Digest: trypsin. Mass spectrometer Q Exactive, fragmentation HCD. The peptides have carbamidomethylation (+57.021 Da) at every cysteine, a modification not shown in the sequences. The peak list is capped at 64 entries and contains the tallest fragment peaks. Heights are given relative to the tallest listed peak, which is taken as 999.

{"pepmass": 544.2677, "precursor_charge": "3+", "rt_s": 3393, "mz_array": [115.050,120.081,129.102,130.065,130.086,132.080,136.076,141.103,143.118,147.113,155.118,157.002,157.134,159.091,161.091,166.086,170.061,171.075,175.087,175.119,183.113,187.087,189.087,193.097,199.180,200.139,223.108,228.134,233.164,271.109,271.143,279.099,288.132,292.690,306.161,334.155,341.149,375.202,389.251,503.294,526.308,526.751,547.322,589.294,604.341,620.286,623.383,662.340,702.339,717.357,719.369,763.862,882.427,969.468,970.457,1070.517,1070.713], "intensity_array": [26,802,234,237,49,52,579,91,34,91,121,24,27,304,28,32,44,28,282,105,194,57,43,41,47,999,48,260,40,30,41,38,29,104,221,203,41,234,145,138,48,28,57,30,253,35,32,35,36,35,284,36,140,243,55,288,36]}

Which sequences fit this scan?
1. NLFWTSYDTNK[GG]K: 99%

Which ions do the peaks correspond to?
| m/z | ion |
|---|---|
| 120.081 | F immonium |
| 129.102 | y1-H2O |
| 130.086 | y1-NH3 |
| 136.076 | Y immonium |
| 147.113 | y1 |
| 159.091 | W immonium |
| 161.091 | int. TS-CO |
| 171.075 | int. TS-H2O |
| 189.087 | int. TS |
| 200.139 | a2 |
| 228.134 | b2 |
| 279.099 | int. YD |
| 288.132 | int. WT |
| 306.161 | int. FW-CO |
| 334.155 | int. FW |
| 375.202 | b3 |
| 389.251 | y2 |
| 503.294 | y3 |
| 526.751 | y8-H2O²⁺ |
| 604.341 | y4 |
| 620.286 | y9-NH3²⁺ |
| 702.339 | y10²⁺ |
| 719.369 | y5 |
| 882.427 | y6 |
| 969.468 | y7 |
| 1070.517 | y8 |

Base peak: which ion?
The peak at m/z 200.139 belongs to a2, i.e. the first 2 residues (NL), charge 1+, minus CO.